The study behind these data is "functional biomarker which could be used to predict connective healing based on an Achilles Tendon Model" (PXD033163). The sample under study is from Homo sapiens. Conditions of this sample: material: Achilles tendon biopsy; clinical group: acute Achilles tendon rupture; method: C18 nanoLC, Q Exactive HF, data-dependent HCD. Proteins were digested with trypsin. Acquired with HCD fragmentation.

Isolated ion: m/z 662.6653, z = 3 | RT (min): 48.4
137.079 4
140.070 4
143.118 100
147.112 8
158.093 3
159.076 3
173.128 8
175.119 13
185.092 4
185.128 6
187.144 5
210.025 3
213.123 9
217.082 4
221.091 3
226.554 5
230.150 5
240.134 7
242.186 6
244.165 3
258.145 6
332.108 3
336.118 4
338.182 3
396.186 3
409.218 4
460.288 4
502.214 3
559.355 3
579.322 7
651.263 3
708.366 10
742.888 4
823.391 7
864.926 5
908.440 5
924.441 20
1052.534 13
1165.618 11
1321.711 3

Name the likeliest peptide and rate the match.
(+57.02)-LSEDYGVLKTDEGIAYR
Posterior probability: 0.85

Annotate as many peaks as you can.
  175.119 y1
  338.182 y2
  409.218 y3
  579.322 y5
  708.366 y6
  823.391 y7
  924.441 y8
  1052.534 y9
  1165.618 y10
  1321.711 y12
  742.888 y13++
  864.926 y15++
  908.440 y16++
  258.145 b2
  502.214 b4
  158.093 y1-NH3
  240.134 b2-H2O
  143.118 a1
  230.150 a2
  185.128 int(IA)
  217.082 int(SE)
  221.091 int(YG)
  242.186 int(LK)
  332.108 int(SED)
  336.118 int(DYG)

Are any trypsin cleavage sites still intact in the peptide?
Cleavage was missed after K9, for a total of 1.